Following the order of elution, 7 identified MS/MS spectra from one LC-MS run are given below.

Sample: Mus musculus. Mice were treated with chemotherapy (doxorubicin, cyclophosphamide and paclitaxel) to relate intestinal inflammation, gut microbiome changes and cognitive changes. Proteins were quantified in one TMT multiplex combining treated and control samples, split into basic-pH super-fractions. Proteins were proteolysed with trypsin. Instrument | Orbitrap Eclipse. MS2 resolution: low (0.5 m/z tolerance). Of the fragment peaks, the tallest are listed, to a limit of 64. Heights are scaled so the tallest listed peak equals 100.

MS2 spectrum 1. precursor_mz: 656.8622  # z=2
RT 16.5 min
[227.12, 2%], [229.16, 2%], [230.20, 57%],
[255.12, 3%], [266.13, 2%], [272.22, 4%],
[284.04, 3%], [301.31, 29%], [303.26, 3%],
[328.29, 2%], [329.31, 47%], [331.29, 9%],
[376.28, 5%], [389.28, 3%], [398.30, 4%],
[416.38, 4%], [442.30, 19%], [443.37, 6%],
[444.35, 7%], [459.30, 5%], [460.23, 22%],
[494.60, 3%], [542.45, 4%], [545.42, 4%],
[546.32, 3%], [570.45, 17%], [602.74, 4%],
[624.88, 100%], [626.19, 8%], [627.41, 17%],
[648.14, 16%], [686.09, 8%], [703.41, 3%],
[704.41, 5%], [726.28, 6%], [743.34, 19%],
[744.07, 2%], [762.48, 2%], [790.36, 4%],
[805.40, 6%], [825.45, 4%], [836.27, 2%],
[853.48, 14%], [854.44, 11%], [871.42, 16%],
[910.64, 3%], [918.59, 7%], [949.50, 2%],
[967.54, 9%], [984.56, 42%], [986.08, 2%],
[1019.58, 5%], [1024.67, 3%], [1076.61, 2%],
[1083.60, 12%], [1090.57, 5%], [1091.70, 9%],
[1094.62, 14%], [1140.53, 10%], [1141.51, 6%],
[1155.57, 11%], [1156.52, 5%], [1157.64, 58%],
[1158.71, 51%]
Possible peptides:
- (+229.16)-VIQGPEGGGNR	0.99
Modified residues: a TMT 6/10/11-plex tag on the N-terminus
Calculated monoisotopic mass: 1311.7098 Da
Explained intensity: 38%
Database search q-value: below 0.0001
Protein's organism: Mus musculus
Precursor neutral mass: 1311.710 Da
Annotated peaks: b_1 = 329.31; y_10 = 984.56; a_1 = 301.31; y_5 = 460.23; b_2 = 442.30; y_8 = 743.34; b_3 = 570.45; b_4 = 627.41; y_9 = 871.42; p-H2O++ = 648.14; b_6 = 853.48; b_8 = 967.54; b_2 M+1 = 443.37; y_8-NH3 = 726.28; a_3 = 542.45; y_2-NH3 = 272.22; b_9 = 1024.67; b_7 = 910.64; b_8-H2O = 949.50

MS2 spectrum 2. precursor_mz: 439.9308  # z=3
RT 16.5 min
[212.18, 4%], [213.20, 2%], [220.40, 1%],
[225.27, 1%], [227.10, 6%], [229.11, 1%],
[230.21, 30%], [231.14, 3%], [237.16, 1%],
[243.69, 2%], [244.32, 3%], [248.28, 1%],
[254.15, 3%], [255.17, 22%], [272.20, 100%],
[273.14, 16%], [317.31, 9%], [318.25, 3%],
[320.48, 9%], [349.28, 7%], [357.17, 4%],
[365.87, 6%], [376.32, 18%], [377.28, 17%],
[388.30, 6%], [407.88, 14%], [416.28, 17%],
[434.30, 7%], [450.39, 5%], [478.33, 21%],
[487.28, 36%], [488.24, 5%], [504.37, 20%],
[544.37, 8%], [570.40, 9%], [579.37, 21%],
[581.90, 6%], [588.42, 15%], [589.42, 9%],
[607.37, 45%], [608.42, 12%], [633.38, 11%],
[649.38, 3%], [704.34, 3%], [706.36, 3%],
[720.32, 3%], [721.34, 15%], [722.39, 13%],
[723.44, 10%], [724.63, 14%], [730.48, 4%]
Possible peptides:
- (+229.16)-SVATPEQK(+229.16)	0.99
Modified residues: a TMT 6/10/11-plex tag on the N-terminus and a TMT 6/10/11-plex tag on K8
Calculated monoisotopic mass: 1316.7706 Da
Explained intensity: 26%
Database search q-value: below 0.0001
Protein's organism: Mus musculus
Precursor neutral mass: 1316.771 Da
Annotated peaks: b_3 = 487.28; y_2 = 504.37; y_1 = 376.32; b_2 or y_5++ = 416.28; b_4 = 588.42; y_3 = 633.38; b_1 or y_3++ = 317.31; b_4-H2O = 570.40; y_4++ = 365.87; a_2 = 388.30; b_3 M+1 = 488.24; y_4 = 730.48

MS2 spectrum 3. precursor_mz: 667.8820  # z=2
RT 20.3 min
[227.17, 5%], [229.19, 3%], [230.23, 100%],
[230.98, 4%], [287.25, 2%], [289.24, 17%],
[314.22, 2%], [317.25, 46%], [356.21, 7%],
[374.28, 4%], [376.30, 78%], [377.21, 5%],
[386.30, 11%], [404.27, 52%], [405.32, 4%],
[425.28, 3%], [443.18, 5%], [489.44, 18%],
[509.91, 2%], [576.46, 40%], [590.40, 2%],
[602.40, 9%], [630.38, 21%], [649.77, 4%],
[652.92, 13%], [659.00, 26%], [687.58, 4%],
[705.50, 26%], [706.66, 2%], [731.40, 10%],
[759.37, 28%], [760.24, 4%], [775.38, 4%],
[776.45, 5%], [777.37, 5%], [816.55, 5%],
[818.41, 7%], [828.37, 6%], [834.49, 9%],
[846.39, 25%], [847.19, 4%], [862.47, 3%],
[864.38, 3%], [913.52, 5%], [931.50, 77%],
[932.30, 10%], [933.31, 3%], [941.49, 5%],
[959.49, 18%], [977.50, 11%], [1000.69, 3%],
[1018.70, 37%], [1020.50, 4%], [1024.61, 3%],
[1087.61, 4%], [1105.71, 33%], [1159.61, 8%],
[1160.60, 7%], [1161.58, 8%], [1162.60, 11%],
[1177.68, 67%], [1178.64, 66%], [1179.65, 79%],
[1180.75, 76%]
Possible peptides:
- (+229.16)-SSPEESLK(+229.16)	0.99
Modified residues: a TMT 6/10/11-plex tag on the N-terminus and a TMT 6/10/11-plex tag on K8
Calculated monoisotopic mass: 1333.7495 Da
Explained intensity: 51%
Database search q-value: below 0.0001
Protein's organism: Mus musculus
Precursor neutral mass: 1333.749 Da
Annotated peaks: y_1 or a_2 = 376.30; y_6 = 931.50; b_2 = 404.27; b_1 = 317.25; y_3 = 576.46; y_7 = 1018.70; b_5 = 759.37; y_4 = 705.50; p-H2O++ = 659.00; b_6 = 846.39; b_4 = 630.38; b_7 = 959.49; y_2 = 489.44; a_1 = 289.24; b_2-H2O = 386.30; a_5 = 731.40; a_4 = 602.40; y_5 = 834.49; a_6 = 818.41; b_6-H2O = 828.37; y_6-H2O = 913.52; b_7-H2O = 941.49; y_5-H2O = 816.55; b_5 M+1 = 760.24; b_6 M+1 = 847.19; y_4-H2O = 687.58; b_2 M+1 = 405.32; y_7-H2O = 1000.69; y_7++ = 509.91; y_4 M+1 = 706.66

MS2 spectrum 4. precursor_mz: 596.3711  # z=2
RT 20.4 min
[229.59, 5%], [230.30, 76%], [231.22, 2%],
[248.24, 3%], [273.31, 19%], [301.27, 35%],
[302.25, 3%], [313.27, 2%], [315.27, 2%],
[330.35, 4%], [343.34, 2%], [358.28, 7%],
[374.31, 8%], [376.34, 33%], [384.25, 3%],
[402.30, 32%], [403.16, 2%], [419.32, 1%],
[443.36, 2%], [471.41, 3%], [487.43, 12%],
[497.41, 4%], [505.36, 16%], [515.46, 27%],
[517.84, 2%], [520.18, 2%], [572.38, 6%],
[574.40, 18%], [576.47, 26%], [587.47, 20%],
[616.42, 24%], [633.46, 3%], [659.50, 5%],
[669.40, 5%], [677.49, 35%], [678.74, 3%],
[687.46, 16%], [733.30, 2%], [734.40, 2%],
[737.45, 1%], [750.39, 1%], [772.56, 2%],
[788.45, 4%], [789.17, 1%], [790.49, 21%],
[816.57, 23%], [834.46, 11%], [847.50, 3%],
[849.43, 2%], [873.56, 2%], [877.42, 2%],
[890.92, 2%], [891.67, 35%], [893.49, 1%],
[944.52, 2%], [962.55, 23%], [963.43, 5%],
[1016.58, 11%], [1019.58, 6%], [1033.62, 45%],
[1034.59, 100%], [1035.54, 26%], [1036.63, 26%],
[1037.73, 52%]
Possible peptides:
- (+229.16)-ATLTAEK(+229.16)	0.99
Modified residues: a TMT 6/10/11-plex tag on the N-terminus and a TMT 6/10/11-plex tag on K7
Calculated monoisotopic mass: 1190.7276 Da
Explained intensity: 47%
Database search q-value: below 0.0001
Precursor neutral mass: 1190.728 Da
Annotated peaks: b_1 = 301.27; y_4 = 677.49; y_6 = 891.67; y_1 = 376.34; b_2 = 402.30; b_3 = 515.46; y_3 = 576.47; b_4 = 616.42; b_6 = 816.57; y_5 = 790.49; p-H2O++ = 587.47; a_1 = 273.31; y_2 = 505.36; b_5 = 687.46; a_3 = 487.43; a_2 = 374.31; y_1-H2O = 358.28; b_5-H2O = 669.40; b_3-H2O = 497.41; y_4-H2O++ = 330.35; a_6 = 788.45; b_2-H2O = 384.25; y_5-H2O = 772.56; b_2 M+1 = 403.16

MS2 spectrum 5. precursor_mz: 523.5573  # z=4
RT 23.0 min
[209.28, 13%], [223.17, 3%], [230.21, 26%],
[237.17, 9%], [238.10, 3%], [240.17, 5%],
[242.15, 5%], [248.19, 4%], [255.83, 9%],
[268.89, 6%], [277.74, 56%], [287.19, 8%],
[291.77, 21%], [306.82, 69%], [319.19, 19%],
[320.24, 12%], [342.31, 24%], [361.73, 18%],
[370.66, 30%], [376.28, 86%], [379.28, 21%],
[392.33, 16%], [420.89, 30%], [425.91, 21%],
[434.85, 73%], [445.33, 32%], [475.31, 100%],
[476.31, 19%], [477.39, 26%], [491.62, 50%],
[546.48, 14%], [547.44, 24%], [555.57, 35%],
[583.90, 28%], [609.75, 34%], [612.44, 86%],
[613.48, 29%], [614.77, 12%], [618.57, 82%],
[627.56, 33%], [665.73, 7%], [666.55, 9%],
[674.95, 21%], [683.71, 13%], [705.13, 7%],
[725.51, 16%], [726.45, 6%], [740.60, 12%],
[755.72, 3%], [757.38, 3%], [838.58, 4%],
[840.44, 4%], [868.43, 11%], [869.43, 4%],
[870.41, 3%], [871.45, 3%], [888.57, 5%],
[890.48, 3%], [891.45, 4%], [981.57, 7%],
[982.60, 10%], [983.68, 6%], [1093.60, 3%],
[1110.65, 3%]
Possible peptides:
- (+229.16)-NTHTGQIQGSLIHVK(+229.16)	0.99
Modified residues: a TMT 6/10/11-plex tag on the N-terminus and a TMT 6/10/11-plex tag on K15
Calculated monoisotopic mass: 2090.2002 Da
Explained intensity: 68%
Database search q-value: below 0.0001
Protein's organism: Mus musculus
Precursor neutral mass: 2090.200 Da
Annotated peaks: y_2 = 475.31; y_1 = 376.28; y_3 = 612.44; b_10-H2O++ = 618.57; b_6++ = 434.85; y_3++ = 306.82; b_7++ or y_7++ = 491.62; b_8++ = 555.57; b_10++ = 627.56; b_2 = 445.33; b_5++ = 370.66; y_3 M+1 = 613.48; b_9++ = 583.90; b_4++ = 342.31; b_3++ = 291.77; b_11-H2O++ = 674.95; y_2 M+1 = 476.31; y_4 = 725.51; b_8-H2O++ = 546.48; b_12++ or b_5 = 740.60; b_6 = 868.43; y_7 = 982.60; b_7 = 981.57; y_11++ = 705.13; y_4 M+1 = 726.45; y_7 M+1 = 983.68; b_6 M+1 = 869.43; y_5 = 838.58; a_6 = 840.44; y_12++ = 755.72; y_8 = 1110.65

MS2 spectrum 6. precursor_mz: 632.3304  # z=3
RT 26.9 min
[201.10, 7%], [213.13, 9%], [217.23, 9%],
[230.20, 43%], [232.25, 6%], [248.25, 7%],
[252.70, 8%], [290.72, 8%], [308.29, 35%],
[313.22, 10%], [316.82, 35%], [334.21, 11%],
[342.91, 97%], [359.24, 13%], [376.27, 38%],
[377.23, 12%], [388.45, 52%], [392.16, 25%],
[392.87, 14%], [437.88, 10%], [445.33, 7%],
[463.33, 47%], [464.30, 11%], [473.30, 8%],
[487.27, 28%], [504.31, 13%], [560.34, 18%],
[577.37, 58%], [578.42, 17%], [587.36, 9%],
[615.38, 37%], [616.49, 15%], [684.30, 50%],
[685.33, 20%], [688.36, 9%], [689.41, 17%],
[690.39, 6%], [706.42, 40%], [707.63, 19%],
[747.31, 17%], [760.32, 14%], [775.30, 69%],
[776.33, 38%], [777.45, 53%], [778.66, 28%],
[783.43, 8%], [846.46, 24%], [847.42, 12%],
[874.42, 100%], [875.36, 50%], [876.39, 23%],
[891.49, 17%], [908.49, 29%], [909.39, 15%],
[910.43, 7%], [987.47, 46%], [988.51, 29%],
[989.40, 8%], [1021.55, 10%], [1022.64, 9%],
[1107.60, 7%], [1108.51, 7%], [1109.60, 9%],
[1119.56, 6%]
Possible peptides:
- (+229.16)-EQQC(+57.02)VIMAENSK(+229.16)	0.99
Modified residues: a TMT 6/10/11-plex tag on the N-terminus, carbamidomethylation on C4 and a TMT 6/10/11-plex tag on K12
Calculated monoisotopic mass: 1893.9694 Da
Explained intensity: 59%
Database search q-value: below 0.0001
Protein's organism: Mus musculus
Precursor neutral mass: 1893.969 Da
Annotated peaks: b_5 = 874.42; b_4 = 775.30; y_3 = 577.37; y_5 = 777.45; b_5 M+1 = 875.36; y_2 = 463.33; b_6 = 987.47; y_4 = 706.42; b_4 M+1 = 776.33; y_1 = 376.27; b_3 = 615.38; b_3++ = 308.29; y_6 = 908.49; b_6 M+1 = 988.51; b_2 = 487.27; a_5 = 846.46; y_4-NH3 = 689.41; y_6-NH3 = 891.49; y_3 M+1 = 578.42; y_6 M+1 = 909.39; b_3 M+1 = 616.49; b_1 = 359.24; y_1 M+1 = 377.23; y_2 M+1 = 464.30; y_7 = 1021.55; b_5++ = 437.88; y_4-H2O = 688.36; a_3 = 587.36; y_2-H2O = 445.33; y_2++ = 232.25; y_4-NH3 M+1 = 690.39

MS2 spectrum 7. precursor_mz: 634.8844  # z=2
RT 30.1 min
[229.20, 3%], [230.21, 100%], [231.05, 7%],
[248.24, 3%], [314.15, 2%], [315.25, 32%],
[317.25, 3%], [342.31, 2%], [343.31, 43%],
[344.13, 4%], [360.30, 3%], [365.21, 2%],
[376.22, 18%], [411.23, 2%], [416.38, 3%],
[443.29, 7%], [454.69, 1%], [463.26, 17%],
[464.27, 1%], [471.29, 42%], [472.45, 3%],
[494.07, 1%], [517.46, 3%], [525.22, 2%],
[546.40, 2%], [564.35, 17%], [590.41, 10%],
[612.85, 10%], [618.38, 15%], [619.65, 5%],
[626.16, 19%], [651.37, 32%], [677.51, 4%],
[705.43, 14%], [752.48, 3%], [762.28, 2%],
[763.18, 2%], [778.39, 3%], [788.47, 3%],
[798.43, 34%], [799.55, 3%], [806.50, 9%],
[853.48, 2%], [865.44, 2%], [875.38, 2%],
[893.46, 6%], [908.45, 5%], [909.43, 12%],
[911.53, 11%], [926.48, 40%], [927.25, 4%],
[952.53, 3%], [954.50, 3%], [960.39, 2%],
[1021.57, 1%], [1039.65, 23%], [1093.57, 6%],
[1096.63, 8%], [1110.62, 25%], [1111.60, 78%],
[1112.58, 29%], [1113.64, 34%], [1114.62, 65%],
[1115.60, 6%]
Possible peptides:
- (+229.16)-LQFSTSK(+229.16)	0.99
Modified residues: a TMT 6/10/11-plex tag on the N-terminus and a TMT 6/10/11-plex tag on K7
Calculated monoisotopic mass: 1267.7542 Da
Explained intensity: 45%
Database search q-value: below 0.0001
Protein's organism: Mus musculus
Precursor neutral mass: 1267.754 Da
Annotated peaks: b_1 = 343.31; b_2 = 471.29; y_6 = 926.48; y_5 = 798.43; y_4 = 651.37; a_1 = 315.25; p-H2O++ = 626.16; y_1 = 376.22; y_2 = 463.26; y_3 = 564.35; b_3 = 618.38; b_4 = 705.43; y_6-NH3 = 909.43; a_3 = 590.41; b_5 = 806.50; a_2 = 443.29; b_6 = 893.46; y_6-H2O = 908.45; b_5-H2O = 788.47; b_2 M+1 = 472.45; y_5 M+1 = 799.55; b_6-H2O = 875.38; y_2 M+1 = 464.27